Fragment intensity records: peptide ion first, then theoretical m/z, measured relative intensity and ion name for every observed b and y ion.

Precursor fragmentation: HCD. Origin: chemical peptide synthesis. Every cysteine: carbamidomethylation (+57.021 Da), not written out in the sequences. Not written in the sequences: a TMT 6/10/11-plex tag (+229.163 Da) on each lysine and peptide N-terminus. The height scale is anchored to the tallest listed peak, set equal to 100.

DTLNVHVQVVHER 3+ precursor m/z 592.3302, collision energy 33
175.119; 23 = y1
304.162; 4 = y2
345.197; 4 = b1
433.746; 9 = y7++
446.245; 7 = b2
455.253; 100 = b6++
502.275; 29 = y8++
504.787; 26 = b7++
540.289; 22 = y4
551.809; 4 = y9++
559.329; 11 = b3
568.817; 32 = b8++
608.831; 1 = y10++
618.351; 17 = b9++
639.357; 26 = y5
667.885; 6 = b10++
673.372; 54 = b4
715.897; 2 = y12++
736.415; 5 = b11++
767.416; 75 = y6
772.440; 81 = b5
800.936; 6 = b12++
866.484; 50 = y7
909.499; 6 = b6
1003.543; 10 = y8

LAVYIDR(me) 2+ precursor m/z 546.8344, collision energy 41
189.135; 100 = y1
304.162; 4 = y2
343.254; 25 = b1
414.291; 35 = b2
417.246; 2 = y3
513.360; 46 = b3
580.309; 6 = y4
676.423; 28 = b4
679.377; 6 = y5
750.414; 18 = y6
789.507; 4 = b5
904.534; 10 = b6

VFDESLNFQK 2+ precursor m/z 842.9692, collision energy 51
329.239; 76 = b1
376.276; 30 = y1
476.307; 21 = b2
504.334; 8 = y2
591.334; 100 = b3
651.403; 4 = y3
720.377; 28 = b4
807.409; 20 = b5
920.493; 2 = b6
1034.536; 2 = b7

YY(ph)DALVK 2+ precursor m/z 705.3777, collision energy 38
376.276; 100 = y1
393.234; 30 = b1
475.344; 41 = y2
588.428; 20 = y3
636.263; 11 = b2
659.465; 62 = y4
751.290; 69 = b3
774.492; 10 = y5
822.327; 25 = b4
935.411; 32 = b5
1017.522; 9 = y6
1034.480; 25 = b6

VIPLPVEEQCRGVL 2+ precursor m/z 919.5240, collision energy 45
231.170; 6 = y2
329.239; 100 = b1
442.323; 33 = b2
444.293; 4 = y4
539.375; 3 = b3
604.324; 3 = y5
652.460; 12 = b4
732.382; 5 = y6
861.425; 5 = y7
990.467; 2 = y8
1089.536; 1 = y9
1186.589; 6 = y10
1396.725; 6 = y12

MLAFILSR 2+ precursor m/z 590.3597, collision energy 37
175.119; 54 = y1
262.151; 8 = y2
361.211; 34 = b1
375.235; 6 = y3
474.295; 24 = b2
488.319; 5 = y4
545.332; 47 = b3
635.388; 11 = y5
692.400; 100 = b4
706.425; 23 = y6
805.484; 67 = b5
819.509; 38 = y7
918.568; 23 = b6
1005.600; 13 = b7

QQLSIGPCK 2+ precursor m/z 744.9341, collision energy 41
358.229; 96 = b1
376.276; 37 = y1
486.287; 100 = b2
536.306; 10 = y2
599.371; 52 = b3
633.359; 44 = y3
686.403; 69 = b4
690.381; 87 = y4
799.488; 11 = b5
803.465; 17 = y5
856.509; 11 = b6
890.497; 19 = y6
1003.581; 6 = y7
1113.592; 2 = b8
1131.639; 4 = y8

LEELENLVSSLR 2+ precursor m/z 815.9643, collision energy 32
175.119; 100 = y1
343.254; 100 = b1
472.297; 100 = b2
601.339; 100 = b3
714.424; 50 = b4
788.462; 100 = y7
843.466; 50 = b5
957.509; 100 = b6
1030.589; 50 = y9
1070.593; 100 = b7
1159.632; 50 = y10
1169.661; 50 = b8
1288.674; 100 = y11

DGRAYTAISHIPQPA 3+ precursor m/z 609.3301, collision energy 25
187.108; 42 = y2
345.197; 1 = b1
412.219; 34 = y4
525.303; 2 = y5
539.298; 1 = b8++
582.814; 3 = b9++
651.344; 65 = b10++
707.886; 100 = b11++
756.412; 1 = b12++
820.441; 36 = b13++
1164.621; 1 = b9

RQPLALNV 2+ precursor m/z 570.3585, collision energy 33
118.086; 4 = y1
232.129; 27 = y2
345.213; 6 = y3
362.737; 15 = b4++
386.271; 12 = b1
398.256; 40 = b5++
454.798; 54 = b6++
511.819; 100 = b7++
514.330; 12 = b2
626.387; 6 = y6
724.467; 6 = b4
795.504; 19 = b5
908.588; 19 = b6
1022.631; 4 = b7

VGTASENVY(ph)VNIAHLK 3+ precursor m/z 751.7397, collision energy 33
313.713; 70 = y3++
329.239; 15 = b1
349.232; 46 = y4++
376.276; 97 = y1
386.260; 9 = b2
405.774; 17 = y5++
462.795; 18 = y6++
487.308; 6 = b3
489.360; 89 = y2
512.329; 14 = y7++
558.345; 17 = b4
626.419; 96 = y3
633.844; 14 = y8++
645.377; 12 = b5
697.456; 100 = y4
740.400; 18 = y10++
774.419; 31 = b6
810.540; 18 = y5
882.930; 21 = b14++
888.462; 66 = b7
924.583; 37 = y6
939.472; 9 = b15++
962.990; 7 = y15++
987.531; 47 = b8
1023.651; 12 = y7
1230.561; 18 = b9
1329.629; 11 = b10
1443.672; 12 = b11
1556.756; 5 = b12
1627.793; 11 = b13